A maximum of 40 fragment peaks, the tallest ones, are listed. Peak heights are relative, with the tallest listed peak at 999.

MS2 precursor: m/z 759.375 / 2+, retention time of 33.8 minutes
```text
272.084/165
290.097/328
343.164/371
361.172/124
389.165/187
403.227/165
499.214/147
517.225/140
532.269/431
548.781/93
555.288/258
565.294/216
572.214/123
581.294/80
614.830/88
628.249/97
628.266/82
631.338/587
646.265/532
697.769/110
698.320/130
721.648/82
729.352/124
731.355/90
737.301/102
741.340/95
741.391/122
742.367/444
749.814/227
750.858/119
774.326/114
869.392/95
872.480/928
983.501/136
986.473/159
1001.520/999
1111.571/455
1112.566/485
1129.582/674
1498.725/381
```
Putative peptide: SDSVQEIQVEAQGK
Estimated confidence: near certain
Could also be: none
Modified residues: none
Elemental formula: C62H104N18O26
Calculated mass: 1516.7369 Da
Intensity explained: 76%
Bond coverage: 7 of 13
Neutral mass: 1516.735 Da
Labelled peaks:
mz,ion
272.084,b3-H2O
290.097,b3
361.172,a4
389.165,b4
403.227,y4
499.214,b5-H2O
517.225,b5
532.269,y5
565.294,y10++
614.830,y11++
631.338,y6
646.265,b6
741.340,b7-H2O
741.391,y7-H2O
742.367,y7-NH3
750.858,precursor-NH3++
869.392,b8-H2O
872.480,y8
983.501,y9-H2O
986.473,b9
1001.520,y9
1111.571,y10-H2O
1112.566,y10-NH3
1129.582,y10

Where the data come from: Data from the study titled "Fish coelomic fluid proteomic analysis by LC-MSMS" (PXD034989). Cleaved with trypsin. Acquired on timsTOF Pro.